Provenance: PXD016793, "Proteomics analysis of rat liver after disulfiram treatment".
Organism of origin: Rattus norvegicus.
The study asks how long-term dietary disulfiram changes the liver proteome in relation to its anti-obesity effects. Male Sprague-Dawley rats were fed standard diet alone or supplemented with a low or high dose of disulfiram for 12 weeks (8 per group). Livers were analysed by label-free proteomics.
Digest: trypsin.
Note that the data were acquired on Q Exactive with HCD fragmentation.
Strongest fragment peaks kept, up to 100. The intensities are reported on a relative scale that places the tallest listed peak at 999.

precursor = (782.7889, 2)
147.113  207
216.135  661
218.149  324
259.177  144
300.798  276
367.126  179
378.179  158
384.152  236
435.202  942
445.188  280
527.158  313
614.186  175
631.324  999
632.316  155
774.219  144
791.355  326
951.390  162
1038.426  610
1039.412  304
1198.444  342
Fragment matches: 147.113: y1; 216.135: b2; 218.149: y2; 367.126: b3; 378.179: y3; 435.202: y4; 527.158: b4; 614.186: b5; 631.324: y6; 774.219: b6; 791.355: y7; 951.390: y8; 1038.426: y9; 1198.444: y10
Candidate: KSC(+47.98)C(+57.02)SC(+57.02)C(+57.02)PVGC(+57.02)AK
Probability correct: 85%
Mods: trioxidation on C3, carbamidomethylation on C4, carbamidomethylation on C6, carbamidomethylation on C7 and carbamidomethylation on C11; Formula: C56H97N19O23S5; Calculated monoisotopic mass: 1563.5608 Da; Mass error: +1.5 ppm; Bonds covered: 10 of 12; Observed mass: 1563.563 Da; Residues the ladder does not order: K1-S2, P8-V9